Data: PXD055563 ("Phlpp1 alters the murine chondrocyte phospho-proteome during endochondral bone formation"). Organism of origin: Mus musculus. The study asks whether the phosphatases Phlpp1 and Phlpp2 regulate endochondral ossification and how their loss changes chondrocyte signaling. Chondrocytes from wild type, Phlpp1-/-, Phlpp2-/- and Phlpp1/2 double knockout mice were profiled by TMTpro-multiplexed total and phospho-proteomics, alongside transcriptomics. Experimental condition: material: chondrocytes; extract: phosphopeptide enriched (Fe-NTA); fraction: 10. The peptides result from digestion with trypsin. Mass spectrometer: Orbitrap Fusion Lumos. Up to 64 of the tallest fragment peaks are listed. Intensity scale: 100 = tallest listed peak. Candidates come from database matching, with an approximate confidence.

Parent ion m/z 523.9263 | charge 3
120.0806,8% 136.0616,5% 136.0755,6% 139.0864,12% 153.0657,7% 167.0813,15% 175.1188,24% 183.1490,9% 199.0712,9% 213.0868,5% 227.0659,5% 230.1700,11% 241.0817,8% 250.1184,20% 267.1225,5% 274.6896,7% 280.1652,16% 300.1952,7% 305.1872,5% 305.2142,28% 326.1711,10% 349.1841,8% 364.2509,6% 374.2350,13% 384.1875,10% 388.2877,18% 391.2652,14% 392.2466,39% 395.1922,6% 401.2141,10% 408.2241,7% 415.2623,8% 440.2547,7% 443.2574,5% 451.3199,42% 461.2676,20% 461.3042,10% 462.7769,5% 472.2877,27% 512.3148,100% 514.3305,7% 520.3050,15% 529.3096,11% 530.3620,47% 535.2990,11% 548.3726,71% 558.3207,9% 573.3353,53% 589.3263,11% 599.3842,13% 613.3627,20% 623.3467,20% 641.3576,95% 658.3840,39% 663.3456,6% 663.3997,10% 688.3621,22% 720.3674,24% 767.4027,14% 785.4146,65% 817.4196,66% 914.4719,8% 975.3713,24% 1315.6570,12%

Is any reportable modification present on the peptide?
Yes. Modification list: a TMTpro tag on the N-terminus and phosphorylation on S2.

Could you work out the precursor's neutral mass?
The expression (m/z − 1.00728) × 3 evaluates to 1568.757 Da.

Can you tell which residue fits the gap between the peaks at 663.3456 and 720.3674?
The spacing comes out at 57.0218. That corresponds to glycine (G), residue mass 57.0215.

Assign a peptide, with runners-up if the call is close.
[TMTpro]-SS[Phospho]PPPGYVPER
Confidence: secure, 98%
Not ruled out: -

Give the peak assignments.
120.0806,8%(unassigned) 136.0616,5%(unassigned) 136.0755,6%(immonium Y) 139.0864,12%(unassigned) 153.0657,7%(unassigned) 167.0813,15%(unassigned) 175.1188,24%(y1) 183.1490,9%(unassigned) 199.0712,9%(unassigned) 213.0868,5%(unassigned) 227.0659,5%(unassigned) 230.1700,11%(unassigned) 241.0817,8%(unassigned) 250.1184,20%(unassigned) 267.1225,5%(unassigned) 274.6896,7%(unassigned) 280.1652,16%(unassigned) 300.1952,7%(unassigned) 305.1872,5%(unassigned) 305.2142,28%(whole tag) 326.1711,10%(unassigned) 349.1841,8%(unassigned) 364.2509,6%(a1) 374.2350,13%(unassigned) 384.1875,10%(y3-NH3) 388.2877,18%(unassigned) 391.2652,14%(unassigned) 392.2466,39%(b1) 395.1922,6%(unassigned) 401.2141,10%(y3) 408.2241,7%(unassigned) 415.2623,8%(unassigned) 440.2547,7%(unassigned) 443.2574,5%(unassigned) 451.3199,42%(unassigned) 461.2676,20%(b2-H3PO4) 461.3042,10%(unassigned) 462.7769,5%(unassigned) 472.2877,27%(unassigned) 512.3148,100%(unassigned) 514.3305,7%(unassigned) 520.3050,15%(unassigned) 529.3096,11%(unassigned) 530.3620,47%(unassigned) 535.2990,11%(unassigned) 548.3726,71%(unassigned) 558.3207,9%(b3-H3PO4) 573.3353,53%(unassigned) 589.3263,11%(unassigned) 599.3842,13%(unassigned) 613.3627,20%(unassigned) 623.3467,20%(unassigned) 641.3576,95%(unassigned) 658.3840,39%(unassigned) 663.3456,6%(y5) 663.3997,10%(unassigned) 688.3621,22%(unassigned) 720.3674,24%(y6) 767.4027,14%(unassigned) 785.4146,65%(unassigned) 817.4196,66%(y7) 914.4719,8%(y8) 975.3713,24%(unassigned) 1315.6570,12%(unassigned)